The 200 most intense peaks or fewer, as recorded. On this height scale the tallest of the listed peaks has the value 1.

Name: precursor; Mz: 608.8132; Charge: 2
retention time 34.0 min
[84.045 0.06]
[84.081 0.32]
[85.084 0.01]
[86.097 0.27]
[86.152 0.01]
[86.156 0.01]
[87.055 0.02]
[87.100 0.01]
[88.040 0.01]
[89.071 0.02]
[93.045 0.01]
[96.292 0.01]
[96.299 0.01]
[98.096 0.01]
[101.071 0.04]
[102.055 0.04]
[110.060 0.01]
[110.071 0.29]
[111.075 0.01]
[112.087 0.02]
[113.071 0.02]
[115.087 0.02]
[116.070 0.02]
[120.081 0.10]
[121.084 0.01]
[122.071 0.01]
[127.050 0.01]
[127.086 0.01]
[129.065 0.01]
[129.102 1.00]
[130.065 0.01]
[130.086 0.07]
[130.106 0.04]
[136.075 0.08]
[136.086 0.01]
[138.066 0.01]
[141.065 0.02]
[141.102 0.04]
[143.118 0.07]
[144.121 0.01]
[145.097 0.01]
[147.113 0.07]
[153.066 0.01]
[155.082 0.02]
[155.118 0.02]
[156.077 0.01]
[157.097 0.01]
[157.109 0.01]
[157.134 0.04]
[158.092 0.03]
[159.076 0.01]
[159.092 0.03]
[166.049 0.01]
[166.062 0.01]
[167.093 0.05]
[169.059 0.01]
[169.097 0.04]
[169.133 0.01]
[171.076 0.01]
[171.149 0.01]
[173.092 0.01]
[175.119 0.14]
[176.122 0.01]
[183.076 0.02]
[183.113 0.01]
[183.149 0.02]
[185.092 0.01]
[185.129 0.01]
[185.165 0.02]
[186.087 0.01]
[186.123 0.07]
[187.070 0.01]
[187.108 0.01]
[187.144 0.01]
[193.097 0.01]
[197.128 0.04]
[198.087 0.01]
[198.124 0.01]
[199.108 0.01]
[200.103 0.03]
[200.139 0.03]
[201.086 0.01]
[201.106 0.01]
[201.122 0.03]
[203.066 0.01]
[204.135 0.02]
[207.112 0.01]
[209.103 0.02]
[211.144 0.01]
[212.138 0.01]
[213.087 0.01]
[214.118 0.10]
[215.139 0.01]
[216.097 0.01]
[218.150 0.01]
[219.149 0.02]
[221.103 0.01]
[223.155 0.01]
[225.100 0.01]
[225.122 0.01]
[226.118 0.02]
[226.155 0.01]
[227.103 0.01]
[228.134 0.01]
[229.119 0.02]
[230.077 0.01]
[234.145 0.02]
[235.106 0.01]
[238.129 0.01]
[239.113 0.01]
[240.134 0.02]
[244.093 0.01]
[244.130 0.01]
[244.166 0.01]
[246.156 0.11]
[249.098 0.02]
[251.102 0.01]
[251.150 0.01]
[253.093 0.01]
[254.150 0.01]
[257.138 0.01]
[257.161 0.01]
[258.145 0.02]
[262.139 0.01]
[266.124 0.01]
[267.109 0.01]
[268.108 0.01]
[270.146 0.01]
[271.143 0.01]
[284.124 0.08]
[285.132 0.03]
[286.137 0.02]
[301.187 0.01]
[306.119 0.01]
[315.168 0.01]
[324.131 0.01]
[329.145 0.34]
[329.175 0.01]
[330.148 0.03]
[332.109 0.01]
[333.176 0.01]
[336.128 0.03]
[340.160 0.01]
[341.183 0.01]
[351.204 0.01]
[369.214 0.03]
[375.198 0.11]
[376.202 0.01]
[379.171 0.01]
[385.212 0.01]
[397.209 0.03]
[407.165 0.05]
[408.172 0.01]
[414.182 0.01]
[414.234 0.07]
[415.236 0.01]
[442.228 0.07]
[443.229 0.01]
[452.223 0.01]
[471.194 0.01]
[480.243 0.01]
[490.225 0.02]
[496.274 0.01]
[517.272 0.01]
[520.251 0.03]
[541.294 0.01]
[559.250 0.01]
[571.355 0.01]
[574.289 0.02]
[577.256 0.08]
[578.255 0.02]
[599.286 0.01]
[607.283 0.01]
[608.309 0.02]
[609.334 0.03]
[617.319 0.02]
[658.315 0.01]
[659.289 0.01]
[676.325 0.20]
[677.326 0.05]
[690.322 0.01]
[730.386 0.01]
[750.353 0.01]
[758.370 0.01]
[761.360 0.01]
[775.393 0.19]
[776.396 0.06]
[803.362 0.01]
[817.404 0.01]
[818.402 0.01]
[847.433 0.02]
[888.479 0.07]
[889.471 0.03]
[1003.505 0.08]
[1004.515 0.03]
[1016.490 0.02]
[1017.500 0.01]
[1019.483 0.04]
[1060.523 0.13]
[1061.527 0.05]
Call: [Carbamidomethyl]-VGDIVVSDEAR
ID confidence: high, 90%
Mods: carbamidomethylation on the N-terminus | Calculated mass: 1215.6095 Da | Precursor error: +1.9 ppm | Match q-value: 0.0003 | From protein: 5'-methylthioadenosine/S-adenosylhomocysteine nucleosidase (mtnN, P0AF14) | Location: 86-96 | Species: Escherichia coli | Precursor neutral mass: 1215.612 Da
Marked peaks: {"84.045": "E-18 immonium", "86.097": "L/I immonium", "88.040": "D immonium", "102.055": "E immonium", "112.087": "R-17 immonium", "129.102": "a1", "130.106": "a1 isotope", "157.097": "b1", "157.109": "y1-18", "158.092": "y1-17", "169.097": "VS-18 internal", "173.092": "EA-28 internal", "175.119": "y1", "176.122": "y1 isotope", "183.076": "EA-18 internal", "186.123": "a2", "187.108": "VS internal", "201.086": "EA internal", "201.122": "DI-28 internal", "203.066": "SD internal", "214.118": "b2", "229.119": "DI internal", "246.156": "y2", "286.137": "GDI internal", "329.145": "b3", "330.148": "b3 isotope", "332.109": "SDE internal", "375.198": "y3", "376.202": "y3 isotope", "414.234": "a4", "415.236": "a4 isotope", "442.228": "b4", "443.229": "b4 isotope", "490.225": "y4", "541.294": "b5", "559.250": "y5-18", "577.256": "y5", "578.255": "y5 isotope", "658.315": "y6-18", "676.325": "y6", "677.326": "y6 isotope", "758.370": "y7-17", "775.393": "y7", "776.396": "y7 isotope", "888.479": "y8", "1003.505": "y9", "1004.515": "y9 isotope", "1060.523": "y10", "1061.527": "y10 isotope"}

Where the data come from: Sample: Escherichia coli. Proteins were digested with trypsin. Note that the data were acquired on Q Exactive with HCD fragmentation.